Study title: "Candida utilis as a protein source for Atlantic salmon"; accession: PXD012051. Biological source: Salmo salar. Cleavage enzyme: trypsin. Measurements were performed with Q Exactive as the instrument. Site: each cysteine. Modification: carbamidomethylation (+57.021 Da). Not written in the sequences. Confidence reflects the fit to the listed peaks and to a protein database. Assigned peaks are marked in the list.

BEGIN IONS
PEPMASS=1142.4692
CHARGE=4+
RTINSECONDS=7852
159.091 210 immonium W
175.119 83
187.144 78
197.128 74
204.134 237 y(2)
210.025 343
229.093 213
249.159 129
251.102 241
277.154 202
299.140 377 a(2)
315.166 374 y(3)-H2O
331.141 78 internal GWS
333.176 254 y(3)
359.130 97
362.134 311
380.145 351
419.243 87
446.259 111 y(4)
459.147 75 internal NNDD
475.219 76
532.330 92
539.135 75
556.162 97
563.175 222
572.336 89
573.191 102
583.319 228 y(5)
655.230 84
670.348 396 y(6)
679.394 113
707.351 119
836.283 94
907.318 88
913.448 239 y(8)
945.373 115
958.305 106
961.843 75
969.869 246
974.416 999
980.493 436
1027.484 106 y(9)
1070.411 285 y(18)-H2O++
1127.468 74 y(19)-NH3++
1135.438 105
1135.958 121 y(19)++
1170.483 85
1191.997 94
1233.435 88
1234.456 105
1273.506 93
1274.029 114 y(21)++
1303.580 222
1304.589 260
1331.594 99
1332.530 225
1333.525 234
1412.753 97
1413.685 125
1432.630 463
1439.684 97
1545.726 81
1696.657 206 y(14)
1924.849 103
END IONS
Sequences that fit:
1. YYSCGPFGCWAVNNNDDIYLM[Oxidation]SLNQDCQNNGWSHIEGK plus an aluminium ion in place of three protons (+23.958 Da), site not determined, 40%
Observed mass: 4565.848 Da